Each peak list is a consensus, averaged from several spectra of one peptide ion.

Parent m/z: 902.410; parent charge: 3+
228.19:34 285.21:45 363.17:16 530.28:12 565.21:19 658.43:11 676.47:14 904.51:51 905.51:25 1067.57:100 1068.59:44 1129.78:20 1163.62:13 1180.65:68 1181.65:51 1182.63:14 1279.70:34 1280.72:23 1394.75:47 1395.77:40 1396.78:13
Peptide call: LNGYISSDC(cam)DSVDVLYNNQHYTK [0.90]
Modified residues: carbamidomethylation on C9
Calculated mass: 2704.2075 Da
Intensity explained: 91%
Bonds covered: 9 of 22
Order taken from the database: L1-N2, I5-V12, Q19-K23
Annotation: 228.19 b2; 285.21 b3; 530.28 y4-H2O; 658.43 y5-H2O; 676.47 y5; 904.51 y7; 905.51 y7 isotope; 1067.57 y8; 1068.59 y8 isotope; 1129.78 y19++; 1163.62 y9-NH3; 1180.65 y9; 1181.65 y9 isotope; 1279.70 y10; 1280.72 y10 isotope; 1394.75 y11; 1395.77 y11 isotope

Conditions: organism=Zea mays. Fragmented using HCD. Fragment tolerance: 0.5 m/z.